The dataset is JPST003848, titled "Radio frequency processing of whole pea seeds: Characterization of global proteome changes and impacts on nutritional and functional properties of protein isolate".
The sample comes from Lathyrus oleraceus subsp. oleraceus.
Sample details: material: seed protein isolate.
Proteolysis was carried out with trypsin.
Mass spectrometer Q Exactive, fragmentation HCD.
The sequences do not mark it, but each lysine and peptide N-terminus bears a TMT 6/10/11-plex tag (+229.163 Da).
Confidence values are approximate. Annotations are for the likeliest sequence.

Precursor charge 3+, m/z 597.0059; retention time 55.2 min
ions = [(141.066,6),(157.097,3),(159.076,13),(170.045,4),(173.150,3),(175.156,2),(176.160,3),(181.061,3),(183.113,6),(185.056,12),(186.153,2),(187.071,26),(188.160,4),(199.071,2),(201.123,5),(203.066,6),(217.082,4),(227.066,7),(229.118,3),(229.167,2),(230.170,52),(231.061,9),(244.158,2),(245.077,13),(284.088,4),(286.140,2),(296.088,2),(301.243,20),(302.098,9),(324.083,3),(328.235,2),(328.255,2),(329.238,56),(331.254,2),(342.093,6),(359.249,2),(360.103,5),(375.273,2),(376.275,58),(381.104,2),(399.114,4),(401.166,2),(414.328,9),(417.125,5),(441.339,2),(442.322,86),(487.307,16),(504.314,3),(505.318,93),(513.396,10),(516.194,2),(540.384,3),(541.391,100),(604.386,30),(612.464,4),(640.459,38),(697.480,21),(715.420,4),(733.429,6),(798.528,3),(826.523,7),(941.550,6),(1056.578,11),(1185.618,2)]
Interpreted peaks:
mz,ion
376.275,y1+ +K
505.318,y2+ +E
604.386,y3+ +V
733.429,y4+ +E
329.238,b1+ +V
442.322,b2+ +I
541.391,b3+ +V
640.459,b4+ +V
697.480,b5+ +G
826.523,b6+ +E
941.550,b7+ +D
1056.578,b8+ +D
1185.618,b9+ +E
359.249,y1-NH3+
487.307,y2-H2O+
244.158,y2-H2O++
715.420,y4-H2O+
301.243,a1+
414.328,a2+
513.396,a3+
612.464,a4+
798.528,a6+
157.097,int VG
159.076,int GE-CO
187.071,int GE
201.123,int EV-CO
203.066,int DD-CO
217.082,int ED-CO
227.066,int ED-H2O
229.118,int EV
231.061,int DD
245.077,int ED
284.088,int GED-H2O
286.140,int VGE
302.098,int GED
342.093,int EDD-H2O
360.103,int EDD
401.166,int VGED
417.125,int GEDD
230.170,whole tag
Proposed sequence: VIVVGEDDEVEK, probability 0.99
PTMs: only the fixed ones
Calculated mass: 1787.9922 Da
Mass error: +2.0 ppm
Order not fixed by the main ion series: none